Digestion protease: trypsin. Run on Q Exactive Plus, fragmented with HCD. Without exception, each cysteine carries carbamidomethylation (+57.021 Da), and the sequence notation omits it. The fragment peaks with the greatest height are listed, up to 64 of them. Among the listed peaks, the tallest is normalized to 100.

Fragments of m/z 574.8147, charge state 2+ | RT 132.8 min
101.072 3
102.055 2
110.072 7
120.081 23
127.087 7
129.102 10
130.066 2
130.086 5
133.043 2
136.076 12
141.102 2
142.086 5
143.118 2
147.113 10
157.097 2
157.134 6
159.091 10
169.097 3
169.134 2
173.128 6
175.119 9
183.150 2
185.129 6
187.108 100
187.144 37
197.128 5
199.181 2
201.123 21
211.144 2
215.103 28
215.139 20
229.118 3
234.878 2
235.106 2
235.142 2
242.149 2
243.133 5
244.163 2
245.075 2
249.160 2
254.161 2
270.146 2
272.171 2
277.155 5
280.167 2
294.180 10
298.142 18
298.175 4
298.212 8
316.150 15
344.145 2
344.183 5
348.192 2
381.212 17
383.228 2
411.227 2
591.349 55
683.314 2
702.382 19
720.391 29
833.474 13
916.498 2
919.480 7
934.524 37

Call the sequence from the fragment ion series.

From precursor m/z 574.8147 and charge 2+, the neutral mass comes to 1147.615 Da.

y ladder from the C-terminus, baseline water + proton = 19.018:
y1 147.113: +128.095 = K
y2 294.180: +147.067 = F
y3 381.212: +87.032 = S
y5 591.349: +210.137 = perhaps L/I + P (order unknown)
y6 720.391: +129.042 = E
y7 833.474: +113.083 = L/I
y8 934.524: +101.050 = T
Gap from the last y ion to MH+: 214.10 = perhaps D + V (order unknown)

b series read N-terminus first; origin at a proton (1.007):
b2 215.103: +214.096 = perhaps D + V (order unknown)
b3 316.150: +101.047 = T

Combined: <214.096>TLE<210.137>SFK. These steps give only the mass of each gap. Mass does not tell L from I, so L stands for either.

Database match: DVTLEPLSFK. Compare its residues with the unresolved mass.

The gap of 214.096 is DV, calculated 214.095.
The gap of 210.137 is PL, calculated 210.137.
The whole peptide comes to 1147.612 Da, against 1147.615 measured.

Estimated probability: 0.99
Peak annotations: immonium E (102.06), immonium F (120.08), y1-H2O (129.10), y1-NH3 (130.09), y1 (147.11), int. VT-CO (173.13), int. PL-CO (183.15), a2 (187.11), int. TL-CO (187.14), int. TL-H2O (197.13), int. VT (201.12), int. PL (211.14), b2 (215.10), int. TL (215.14), int. SF (235.11), int. LE (243.13), y2-NH3 (277.16), int. PLS-H2O (280.17), y2 (294.18), b3-H2O (298.14), int. PLS (298.18), b3 (316.15), int. TLE (344.18), int. LSF (348.19), y3 (381.21), b4-H2O (411.23), y5 (591.35), y6-H2O (702.38), y6 (720.39), y7 (833.47), y8 (934.52)